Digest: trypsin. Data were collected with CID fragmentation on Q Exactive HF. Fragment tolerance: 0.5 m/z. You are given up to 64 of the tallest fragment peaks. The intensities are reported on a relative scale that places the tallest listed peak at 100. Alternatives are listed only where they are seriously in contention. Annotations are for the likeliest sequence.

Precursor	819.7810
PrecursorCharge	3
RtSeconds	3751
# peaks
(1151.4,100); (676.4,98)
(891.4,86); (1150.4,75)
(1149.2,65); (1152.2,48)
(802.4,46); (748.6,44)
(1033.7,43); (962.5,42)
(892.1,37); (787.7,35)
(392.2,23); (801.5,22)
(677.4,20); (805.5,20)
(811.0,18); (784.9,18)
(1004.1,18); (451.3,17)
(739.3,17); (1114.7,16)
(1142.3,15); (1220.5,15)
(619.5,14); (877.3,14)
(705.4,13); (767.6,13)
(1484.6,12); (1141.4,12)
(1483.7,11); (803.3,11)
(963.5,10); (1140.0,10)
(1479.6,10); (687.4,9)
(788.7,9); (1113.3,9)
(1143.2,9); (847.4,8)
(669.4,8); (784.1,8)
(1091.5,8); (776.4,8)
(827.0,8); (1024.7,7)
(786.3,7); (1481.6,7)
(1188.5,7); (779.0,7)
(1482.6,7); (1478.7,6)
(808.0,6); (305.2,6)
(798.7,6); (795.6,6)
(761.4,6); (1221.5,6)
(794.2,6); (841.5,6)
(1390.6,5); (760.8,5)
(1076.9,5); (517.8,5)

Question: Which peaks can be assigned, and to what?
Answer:
y1 451.3
y3 676.4
y4 805.5
y5^2+ 619.5
y7^2+ 748.6
y9^2+ 841.5
y10^2+ 877.3
y13^2+ 1033.7
b1 392.2
b4 705.4
b5 776.4
b6 847.4
b7 962.5
b8 1091.5
b9 1220.5
b10^2+ 827.0
b11^2+ 891.4
b13^2+ 1004.1
y13-H2O^2+ 1024.7
b4-H2O 687.4
y3 iso1 677.4
b7 iso1 963.5
b9 iso1 1221.5

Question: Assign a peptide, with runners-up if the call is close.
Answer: {"[TMTpro]-SPSEAADEEK[TMTpro]EPQK[TMTpro]": "high"}

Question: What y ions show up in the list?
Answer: y1, y3, y4, y5, y7, y9, y10 and y13.